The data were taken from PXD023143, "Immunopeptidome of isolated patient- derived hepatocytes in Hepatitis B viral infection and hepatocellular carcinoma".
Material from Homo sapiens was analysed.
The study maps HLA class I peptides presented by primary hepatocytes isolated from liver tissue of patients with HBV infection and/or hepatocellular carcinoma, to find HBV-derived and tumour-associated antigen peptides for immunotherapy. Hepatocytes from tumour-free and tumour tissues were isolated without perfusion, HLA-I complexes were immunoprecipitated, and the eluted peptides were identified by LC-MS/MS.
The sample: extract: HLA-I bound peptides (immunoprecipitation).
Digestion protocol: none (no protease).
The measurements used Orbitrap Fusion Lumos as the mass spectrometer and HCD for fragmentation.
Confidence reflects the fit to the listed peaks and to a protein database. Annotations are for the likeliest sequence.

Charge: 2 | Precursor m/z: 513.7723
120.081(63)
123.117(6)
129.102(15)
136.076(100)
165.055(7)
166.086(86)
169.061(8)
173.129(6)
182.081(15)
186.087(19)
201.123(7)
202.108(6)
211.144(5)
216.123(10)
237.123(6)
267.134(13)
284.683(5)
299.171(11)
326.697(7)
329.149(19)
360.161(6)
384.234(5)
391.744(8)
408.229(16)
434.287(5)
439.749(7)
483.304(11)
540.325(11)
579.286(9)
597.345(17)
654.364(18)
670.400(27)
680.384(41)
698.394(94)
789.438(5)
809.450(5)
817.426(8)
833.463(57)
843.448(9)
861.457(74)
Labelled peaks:
- 120.081: immonium F
- 136.076: immonium Y
- 166.086: y1
- 329.149: y2
- 384.234: b3
- 483.304: b4
- 540.325: b5
- 597.345: b6
- 670.400: a7
- 680.384: b7-H2O
- 698.394: b7
- 833.463: a8
- 843.448: b8-H2O
- 861.457: b8
Candidates:
* RLNVGGTYF [confident, 99%]
Elemental formula: C47H71N13O13 | Intensity explained: 73% | Precursor neutral mass: 1025.530 Da | Order not fixed by the main ion series: R1-N3